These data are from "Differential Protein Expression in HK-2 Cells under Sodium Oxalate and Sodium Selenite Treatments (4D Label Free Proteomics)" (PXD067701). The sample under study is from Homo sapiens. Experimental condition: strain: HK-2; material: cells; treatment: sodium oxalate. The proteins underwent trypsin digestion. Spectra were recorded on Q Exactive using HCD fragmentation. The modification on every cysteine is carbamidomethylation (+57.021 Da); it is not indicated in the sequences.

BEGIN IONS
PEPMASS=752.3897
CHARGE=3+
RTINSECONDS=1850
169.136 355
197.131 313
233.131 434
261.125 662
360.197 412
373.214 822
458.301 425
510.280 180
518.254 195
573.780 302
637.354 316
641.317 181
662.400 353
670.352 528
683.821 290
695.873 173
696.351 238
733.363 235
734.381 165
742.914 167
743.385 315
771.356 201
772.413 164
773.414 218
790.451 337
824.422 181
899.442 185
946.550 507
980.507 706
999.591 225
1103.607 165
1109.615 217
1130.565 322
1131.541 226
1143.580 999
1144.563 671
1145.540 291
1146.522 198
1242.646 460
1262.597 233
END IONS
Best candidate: DADKHHSLGGQYGVQGFPTIK (confidence 90%)
PTMs: none
Formula: C100H151N29O31
Calculated monoisotopic mass: 2254.1131 Da
Mass error: +15.1 ppm
Share of listed intensity explained: 24%
Cleavages seen: 6 of 20
Observed mass: 2254.147 Da
Cleavage: one end was not made by the enzyme
Fragment ions: y4 458.301, b11++ 573.780, y6 662.400, b13++ 683.821, b14++ 733.363, y7-NH3 773.414, y7 790.451, b17++ 899.442, y9 946.550, y10 1109.615, b11 1146.522